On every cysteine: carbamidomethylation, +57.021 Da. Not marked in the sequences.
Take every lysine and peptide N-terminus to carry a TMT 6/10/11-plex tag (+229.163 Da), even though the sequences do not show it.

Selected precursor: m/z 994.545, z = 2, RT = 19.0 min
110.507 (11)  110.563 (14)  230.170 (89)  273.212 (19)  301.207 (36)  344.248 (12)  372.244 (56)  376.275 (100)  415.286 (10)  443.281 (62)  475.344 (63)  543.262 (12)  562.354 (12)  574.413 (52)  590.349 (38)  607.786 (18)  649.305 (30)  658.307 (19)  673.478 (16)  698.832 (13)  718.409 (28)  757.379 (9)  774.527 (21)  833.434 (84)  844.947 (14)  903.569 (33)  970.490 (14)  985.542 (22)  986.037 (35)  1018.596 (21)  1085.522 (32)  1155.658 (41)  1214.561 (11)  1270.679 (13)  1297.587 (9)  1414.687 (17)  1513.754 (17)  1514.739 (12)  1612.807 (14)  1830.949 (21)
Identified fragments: y1 at 376.275, y2 at 475.344, y3 at 574.413, y4 at 673.478, y5 at 774.527, y6 at 903.569, y7 at 1018.596, y8 at 1155.658, y9 at 1270.679, b1 at 301.207, b2 at 372.244, b3 at 443.281, b4 at 590.349, b5 at 718.409, b6 at 833.434, b7 at 970.490, b8 at 1085.522, b8^2+ at 543.262, b9 at 1214.561, b9^2+ at 607.786, b10^2+ at 658.307, b11 at 1414.687, b12 at 1513.754, b12^2+ at 757.379, b13 at 1612.807, b10-18 at 1297.587, b10-18^2+ at 649.305, b11-18^2+ at 698.832, a1 at 273.212, a2 at 344.248, a3 at 415.286, a4 at 562.354, precursor-18^2+ at 985.542, precursor-17^2+ at 986.037, whole tag at 230.170
Hits:
#1 AAAFQDHDETVVVK (prob. 99%)
PTMs: only the fixed ones
Chemical formula: C83[13C]8H144N20[15N]2O27
Matched intensity: 94%
Bonds covered: 13 of 13
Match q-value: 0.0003

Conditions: The sample originates from Gallus gallus. The sample: strain: specific-pathogen-free chicken; material: bursa of Fabricius; fraction: 5. The proteins underwent trypsin digestion. Fragmentation: HCD; instrument: Q Exactive Plus.